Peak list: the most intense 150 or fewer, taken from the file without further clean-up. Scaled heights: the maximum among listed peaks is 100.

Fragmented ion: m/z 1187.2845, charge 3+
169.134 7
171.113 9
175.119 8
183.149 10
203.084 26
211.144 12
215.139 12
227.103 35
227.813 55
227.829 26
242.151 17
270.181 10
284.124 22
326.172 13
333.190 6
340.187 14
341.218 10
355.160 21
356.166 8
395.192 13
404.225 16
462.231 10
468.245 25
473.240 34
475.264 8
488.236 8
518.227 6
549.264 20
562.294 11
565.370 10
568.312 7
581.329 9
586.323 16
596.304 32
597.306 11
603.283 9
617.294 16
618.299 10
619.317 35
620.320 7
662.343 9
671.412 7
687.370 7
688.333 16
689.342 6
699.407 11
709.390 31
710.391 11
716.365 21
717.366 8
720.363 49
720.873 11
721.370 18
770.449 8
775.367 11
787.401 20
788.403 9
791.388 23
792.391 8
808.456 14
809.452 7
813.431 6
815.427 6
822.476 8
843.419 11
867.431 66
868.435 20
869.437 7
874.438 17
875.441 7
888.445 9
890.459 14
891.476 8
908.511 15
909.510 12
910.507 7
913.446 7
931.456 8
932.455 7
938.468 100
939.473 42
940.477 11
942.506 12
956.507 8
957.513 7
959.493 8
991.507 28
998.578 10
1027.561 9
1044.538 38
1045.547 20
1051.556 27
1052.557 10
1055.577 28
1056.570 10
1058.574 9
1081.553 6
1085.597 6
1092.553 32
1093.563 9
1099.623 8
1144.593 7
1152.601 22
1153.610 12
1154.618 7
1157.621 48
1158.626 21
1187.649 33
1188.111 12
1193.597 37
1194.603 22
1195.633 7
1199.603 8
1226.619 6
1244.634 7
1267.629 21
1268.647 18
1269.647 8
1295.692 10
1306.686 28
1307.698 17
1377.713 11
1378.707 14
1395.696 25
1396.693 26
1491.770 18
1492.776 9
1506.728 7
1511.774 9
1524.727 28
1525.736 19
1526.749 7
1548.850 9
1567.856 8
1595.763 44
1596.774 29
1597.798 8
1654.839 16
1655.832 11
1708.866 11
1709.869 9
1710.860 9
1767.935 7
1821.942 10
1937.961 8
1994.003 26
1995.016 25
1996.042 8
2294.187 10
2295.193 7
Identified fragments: 175.119: y1, 333.190: y3, 462.231: y4, 549.264: y5, 662.343: y6, 791.388: y7, 890.459: y8, 991.507: y9, 1092.553: y10, 1193.597: y11, 1306.686: y12, 1377.713: y13, 1491.770: y14, 1654.839: y15, 1767.935: y16, 1994.003: y18, 270.181: b3, 565.370: b6, 908.511: b9, 1055.577: b10, 1081.553: y20-18^2, 1244.634: y23-17^2, 1548.850: b15-18, 326.172: int PLD, 340.187: int PEI, 473.240: int VEFP, 617.294: int PEIYN, 688.333: int PEIYNA, 618.299: int PEIYN iso1, 689.342: int PEIYNA iso1, 792.391: y7 iso1, 909.510: b9 iso1, 910.507: b9 iso2, 1093.563: y10 iso1, 1194.603: y11 iso1, 1307.698: y12 iso1, 1378.707: y13 iso1, 1492.776: y14 iso1, 1655.832: y15 iso1, 1995.016: y18 iso1
Best hit: VIGPVVDVEFPLDSVPEIYNALTTTVELSEGTR
Confidence: firm
Chemical formula: C160H255N37O54
Share of listed intensity explained: 26%
Bond coverage: 20 of 32
Order taken from the database: V1-G3, P4-V6, D7-E9, P11-V15, P16-E17, G31-T32

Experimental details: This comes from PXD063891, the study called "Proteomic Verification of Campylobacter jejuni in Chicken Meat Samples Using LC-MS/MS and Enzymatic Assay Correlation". Conditions of this sample: material: bacterial colonies isolated from retail chicken meat; medium: selective agar, microaerobic, 37 °C; extract: whole-cell lysate, in-gel trypsin digest. The digestion used trypsin. Spectra from Orbitrap Exploris 240.